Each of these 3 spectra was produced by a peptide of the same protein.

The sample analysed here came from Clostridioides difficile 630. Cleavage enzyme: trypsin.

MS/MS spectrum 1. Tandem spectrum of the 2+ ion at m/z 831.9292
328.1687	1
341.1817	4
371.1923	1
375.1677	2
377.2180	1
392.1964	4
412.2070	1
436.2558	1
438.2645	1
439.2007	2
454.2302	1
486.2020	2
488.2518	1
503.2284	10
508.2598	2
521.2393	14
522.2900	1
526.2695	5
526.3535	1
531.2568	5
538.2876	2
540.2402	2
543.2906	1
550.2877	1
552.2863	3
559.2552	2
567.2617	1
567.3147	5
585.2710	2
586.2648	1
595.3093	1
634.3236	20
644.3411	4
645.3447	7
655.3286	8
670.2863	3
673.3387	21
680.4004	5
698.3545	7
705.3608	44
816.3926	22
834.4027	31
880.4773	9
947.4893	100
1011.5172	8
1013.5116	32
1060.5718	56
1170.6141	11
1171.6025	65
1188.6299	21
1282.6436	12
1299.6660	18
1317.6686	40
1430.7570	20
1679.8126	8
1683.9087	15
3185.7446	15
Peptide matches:
1. MTIEQILEAIENMK | very strong
What each peak is:
328.1687	1	b3-18
341.1817	4	n/a
371.1923	1	internal IEQ
375.1677	2	y3-17
377.2180	1	n/a
392.1964	4	y3
412.2070	1	n/a
436.2558	1	n/a
438.2645	1	n/a
439.2007	2	n/a
454.2302	1	n/a
486.2020	2	n/a
488.2518	1	n/a
503.2284	10	y4-18
508.2598	2	n/a
521.2393	14	y4
522.2900	1	n/a
526.2695	5	n/a
526.3535	1	n/a
531.2568	5	n/a
538.2876	2	n/a
540.2402	2	n/a
543.2906	1	n/a
550.2877	1	n/a
552.2863	3	n/a
559.2552	2	n/a
567.2617	1	n/a
567.3147	5	n/a
585.2710	2	b5-18
586.2648	1	n/a
595.3093	1	n/a
634.3236	20	y5
644.3411	4	n/a
645.3447	7	n/a
655.3286	8	n/a
670.2863	3	n/a
673.3387	21	n/a
680.4004	5	n/a
698.3545	7	b6-18
705.3608	44	y6
816.3926	22	y7-18
834.4027	31	y7
880.4773	9	n/a
947.4893	100	y8
1011.5172	8	b9-18
1013.5116	32	n/a
1060.5718	56	y9
1170.6141	11	y10-18
1171.6025	65	y10-17
1188.6299	21	y10
1282.6436	12	n/a
1299.6660	18	y11-18
1317.6686	40	y11
1430.7570	20	y12
1679.8126	8	n/a
1683.9087	15	n/a
3185.7446	15	n/a

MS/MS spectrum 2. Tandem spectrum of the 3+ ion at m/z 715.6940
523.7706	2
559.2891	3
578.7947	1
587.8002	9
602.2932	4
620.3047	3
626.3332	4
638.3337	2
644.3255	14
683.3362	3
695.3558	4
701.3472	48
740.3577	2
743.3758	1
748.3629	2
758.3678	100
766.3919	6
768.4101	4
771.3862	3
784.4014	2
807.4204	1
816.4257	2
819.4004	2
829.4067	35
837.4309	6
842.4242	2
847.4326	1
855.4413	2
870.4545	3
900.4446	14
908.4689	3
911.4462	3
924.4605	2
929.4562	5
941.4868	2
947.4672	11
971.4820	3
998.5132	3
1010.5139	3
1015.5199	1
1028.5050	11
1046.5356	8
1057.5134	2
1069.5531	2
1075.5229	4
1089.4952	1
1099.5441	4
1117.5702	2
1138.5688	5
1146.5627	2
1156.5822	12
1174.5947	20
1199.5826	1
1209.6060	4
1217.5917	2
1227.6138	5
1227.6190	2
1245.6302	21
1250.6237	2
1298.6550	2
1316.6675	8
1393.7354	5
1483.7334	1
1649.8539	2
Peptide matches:
1. FGVSASAPVMVAGAAAGGPAAEEK | very strong
What each peak is:
523.7706	2	n/a
559.2891	3	n/a
578.7947	1	n/a
587.8002	9	n/a
602.2932	4	b7-18
620.3047	3	b7
626.3332	4	n/a
638.3337	2	n/a
644.3255	14	y6
683.3362	3	y7-18
695.3558	4	n/a
701.3472	48	y7
740.3577	2	y8-18
743.3758	1	n/a
748.3629	2	n/a
758.3678	100	y8
766.3919	6	n/a
768.4101	4	n/a
771.3862	3	n/a
784.4014	2	n/a
807.4204	1	n/a
816.4257	2	b9
819.4004	2	n/a
829.4067	35	y9
837.4309	6	n/a
842.4242	2	y19^2
847.4326	1	n/a
855.4413	2	n/a
870.4545	3	n/a
900.4446	14	y10
908.4689	3	n/a
911.4462	3	n/a
924.4605	2	n/a
929.4562	5	b10-18
941.4868	2	n/a
947.4672	11	b10
971.4820	3	y11
998.5132	3	n/a
1010.5139	3	n/a
1015.5199	1	n/a
1028.5050	11	y12
1046.5356	8	b11
1057.5134	2	n/a
1069.5531	2	n/a
1075.5229	4	n/a
1089.4952	1	n/a
1099.5441	4	y13
1117.5702	2	b12
1138.5688	5	n/a
1146.5627	2	n/a
1156.5822	12	b13-18
1174.5947	20	b13
1199.5826	1	n/a
1209.6060	4	n/a
1217.5917	2	n/a
1227.6138	5	n/a
1227.6190	2	b14-18
1245.6302	21	b14
1250.6237	2	n/a
1298.6550	2	b15-18
1316.6675	8	b15
1393.7354	5	n/a
1483.7334	1	b18-18
1649.8539	2	n/a

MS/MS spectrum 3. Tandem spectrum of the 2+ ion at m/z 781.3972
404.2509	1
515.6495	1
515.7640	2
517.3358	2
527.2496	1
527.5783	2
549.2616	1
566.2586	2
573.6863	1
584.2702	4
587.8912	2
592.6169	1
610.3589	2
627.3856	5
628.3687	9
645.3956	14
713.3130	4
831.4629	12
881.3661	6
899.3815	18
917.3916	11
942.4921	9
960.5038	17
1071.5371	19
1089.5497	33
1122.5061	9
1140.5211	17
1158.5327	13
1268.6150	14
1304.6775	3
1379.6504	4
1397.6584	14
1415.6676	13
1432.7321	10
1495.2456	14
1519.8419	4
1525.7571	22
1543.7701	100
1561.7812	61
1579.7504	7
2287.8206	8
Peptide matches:
1. EGASKEEADQIKEK | very strong
What each peak is:
404.2509	1	y3
515.6495	1	n/a
515.7640	2	n/a
517.3358	2	y4
527.2496	1	n/a
527.5783	2	n/a
549.2616	1	n/a
566.2586	2	n/a
573.6863	1	n/a
584.2702	4	b6-18
587.8912	2	n/a
592.6169	1	n/a
610.3589	2	n/a
627.3856	5	y5-18
628.3687	9	y5-17
645.3956	14	y5
713.3130	4	b7-18
831.4629	12	y7
881.3661	6	n/a
899.3815	18	b9-18
917.3916	11	b9
942.4921	9	y8-18
960.5038	17	y8
1071.5371	19	y9-18
1089.5497	33	y9
1122.5061	9	n/a
1140.5211	17	b11-18
1158.5327	13	b11
1268.6150	14	b12-18
1304.6775	3	y11
1379.6504	4	n/a
1397.6584	14	b13-18
1415.6676	13	b13
1432.7321	10	y13
1495.2456	14	n/a
1519.8419	4	n/a
1525.7571	22	n/a
1543.7701	100	n/a
1561.7812	61	prec
1579.7504	7	n/a
2287.8206	8	n/a

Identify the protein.
Large ribosomal subunit protein bL12 (rplL, Q18CE7).

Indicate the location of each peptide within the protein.
MTIEQILEAIENMK (1-14), FGVSASAPVMVAGAAAGGPAAEEK (29-52), EGASKEEADQIKEK (97-110).

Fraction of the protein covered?
They cover 43% of the protein, 52 of its 121 residues.